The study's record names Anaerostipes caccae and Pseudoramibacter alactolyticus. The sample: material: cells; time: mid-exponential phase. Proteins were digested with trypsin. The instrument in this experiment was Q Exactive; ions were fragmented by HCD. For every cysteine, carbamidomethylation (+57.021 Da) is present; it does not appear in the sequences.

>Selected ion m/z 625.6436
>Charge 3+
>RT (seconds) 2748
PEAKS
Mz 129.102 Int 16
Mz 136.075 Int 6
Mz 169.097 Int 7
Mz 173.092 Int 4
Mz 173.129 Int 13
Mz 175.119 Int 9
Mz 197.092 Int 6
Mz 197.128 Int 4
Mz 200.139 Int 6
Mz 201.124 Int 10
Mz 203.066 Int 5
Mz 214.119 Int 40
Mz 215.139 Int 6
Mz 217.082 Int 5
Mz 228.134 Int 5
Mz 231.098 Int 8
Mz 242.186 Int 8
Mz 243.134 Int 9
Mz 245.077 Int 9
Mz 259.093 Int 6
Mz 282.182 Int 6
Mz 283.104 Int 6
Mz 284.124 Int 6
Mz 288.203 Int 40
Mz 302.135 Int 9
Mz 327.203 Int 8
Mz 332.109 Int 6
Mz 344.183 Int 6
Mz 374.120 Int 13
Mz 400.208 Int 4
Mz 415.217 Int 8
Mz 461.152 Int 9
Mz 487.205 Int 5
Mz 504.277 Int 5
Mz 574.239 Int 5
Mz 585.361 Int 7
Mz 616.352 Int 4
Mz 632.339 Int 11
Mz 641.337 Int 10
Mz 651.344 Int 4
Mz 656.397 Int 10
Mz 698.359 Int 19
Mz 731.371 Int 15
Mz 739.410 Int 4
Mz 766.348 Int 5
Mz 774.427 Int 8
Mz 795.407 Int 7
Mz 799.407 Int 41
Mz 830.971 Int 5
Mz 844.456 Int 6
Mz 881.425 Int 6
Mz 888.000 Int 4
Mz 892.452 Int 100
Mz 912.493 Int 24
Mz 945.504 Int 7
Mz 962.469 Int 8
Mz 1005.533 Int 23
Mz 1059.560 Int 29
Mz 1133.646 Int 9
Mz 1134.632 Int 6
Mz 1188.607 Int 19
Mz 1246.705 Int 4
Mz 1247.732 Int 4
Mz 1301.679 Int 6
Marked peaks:
y1 +R	175.119
y2 +I	288.203
y4 +TD	504.277
y5 +H	641.337
y6 +G	698.359
y7 +T	799.407
y7^2+	400.208
y8 +I	912.493
y9 +F	1059.560
y10 +E	1188.607
y11 +L	1301.679
y11^2+	651.344
y15^2+	881.425
b2 +IS	201.124
b5 +DEE	574.239
a2	173.129
int. SDE	332.109
int. DEE	374.120
int. SDEE	461.152
int. DEEL	487.205
Best match: ISDEELEFITGHTDIR 99%
Mods: none
Elemental formula: C81H127N21O30
Calculated mass: 1873.9058 Da
Precursor error: +1.7 ppm
Precursor neutral mass: 1873.909 Da
Residues the ladder does not order: D3-E5, T13-D14